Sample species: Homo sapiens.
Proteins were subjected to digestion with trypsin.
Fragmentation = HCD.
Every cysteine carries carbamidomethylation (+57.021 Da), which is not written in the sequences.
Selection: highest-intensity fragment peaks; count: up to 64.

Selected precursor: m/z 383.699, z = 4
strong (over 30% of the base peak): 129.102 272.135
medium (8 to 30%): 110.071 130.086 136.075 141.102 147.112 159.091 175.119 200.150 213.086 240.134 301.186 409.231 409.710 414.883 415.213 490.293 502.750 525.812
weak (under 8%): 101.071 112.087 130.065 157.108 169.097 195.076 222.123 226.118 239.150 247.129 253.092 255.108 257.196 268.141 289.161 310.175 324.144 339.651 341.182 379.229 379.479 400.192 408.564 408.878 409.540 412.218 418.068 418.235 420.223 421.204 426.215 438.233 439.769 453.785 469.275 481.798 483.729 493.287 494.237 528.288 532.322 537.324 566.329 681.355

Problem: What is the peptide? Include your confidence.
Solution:
1. RDQKWHDKQYK (0.99)

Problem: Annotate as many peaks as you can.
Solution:
147.11 y1
310.18 y2
438.23 y3
566.33 y4
681.36 y5
341.18 y5++
409.71 y6++
502.75 y7++
272.14 b2
400.19 b3
528.29 b4
426.22 b6++
483.73 b7++
129.10 y1-H2O
130.09 y1-NH3
420.22 y3-H2O
421.20 y3-NH3
494.24 y7-NH3++
255.11 b2-NH3
101.07 imm(Q)
110.07 imm(H)
112.09 imm(R-NH3)
136.08 imm(Y)
159.09 imm(W)